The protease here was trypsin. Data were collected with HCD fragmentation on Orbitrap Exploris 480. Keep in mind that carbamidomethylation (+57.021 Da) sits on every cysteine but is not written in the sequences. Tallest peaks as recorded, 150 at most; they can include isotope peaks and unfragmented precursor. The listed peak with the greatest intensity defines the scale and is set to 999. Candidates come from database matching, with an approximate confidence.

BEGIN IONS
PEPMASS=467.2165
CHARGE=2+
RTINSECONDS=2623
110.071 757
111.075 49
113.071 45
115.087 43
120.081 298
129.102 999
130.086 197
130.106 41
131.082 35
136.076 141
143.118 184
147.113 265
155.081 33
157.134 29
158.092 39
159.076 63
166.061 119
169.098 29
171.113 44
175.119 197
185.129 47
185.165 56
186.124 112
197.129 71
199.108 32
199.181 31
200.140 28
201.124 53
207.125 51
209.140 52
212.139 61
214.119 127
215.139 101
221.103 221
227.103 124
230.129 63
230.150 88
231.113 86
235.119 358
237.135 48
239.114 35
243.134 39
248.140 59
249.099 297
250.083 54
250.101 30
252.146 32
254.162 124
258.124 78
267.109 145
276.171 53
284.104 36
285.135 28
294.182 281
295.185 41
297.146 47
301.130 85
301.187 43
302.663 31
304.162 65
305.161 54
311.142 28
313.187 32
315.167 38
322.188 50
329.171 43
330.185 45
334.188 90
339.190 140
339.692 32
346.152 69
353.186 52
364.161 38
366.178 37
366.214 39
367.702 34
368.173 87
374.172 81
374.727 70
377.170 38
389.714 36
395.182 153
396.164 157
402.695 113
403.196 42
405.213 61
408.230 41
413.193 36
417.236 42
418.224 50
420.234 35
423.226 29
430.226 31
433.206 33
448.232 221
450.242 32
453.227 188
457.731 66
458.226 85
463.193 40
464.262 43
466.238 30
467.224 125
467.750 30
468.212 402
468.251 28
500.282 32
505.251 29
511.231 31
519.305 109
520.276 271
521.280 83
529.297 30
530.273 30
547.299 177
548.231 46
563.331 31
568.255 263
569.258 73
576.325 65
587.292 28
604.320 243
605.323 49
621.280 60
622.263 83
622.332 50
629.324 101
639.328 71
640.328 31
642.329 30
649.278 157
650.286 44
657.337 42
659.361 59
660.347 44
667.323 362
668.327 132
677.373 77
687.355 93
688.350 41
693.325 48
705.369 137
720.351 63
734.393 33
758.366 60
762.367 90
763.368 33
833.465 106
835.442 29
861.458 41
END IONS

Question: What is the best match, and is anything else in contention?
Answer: EHVDMFR, probability 0.99

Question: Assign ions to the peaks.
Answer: 175.119 is y(1), 322.188 is y(2), 453.227 is y(3), 568.255 is y(4), 667.323 is y(5), 402.695 is y(6)^2, 267.109 is b(2), 366.178 is b(3), 158.092 is y(1)-NH3, 305.161 is y(2)-NH3, 249.099 is b(2)-H2O, 463.193 is b(4)-H2O, 239.114 is a(2), 110.071 is imm. H, 120.081 is imm. F, 111.075 is imm. H isotope, 250.101 is b(2)-H2O isotope, 403.196 is y(6)^2 isotope, 569.258 is y(4) isotope, 668.327 is y(5) isotope

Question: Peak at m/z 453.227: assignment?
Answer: The signal at m/z 453.227 corresponds to y(3), namely the last 3 residues (MFR), charge 1+.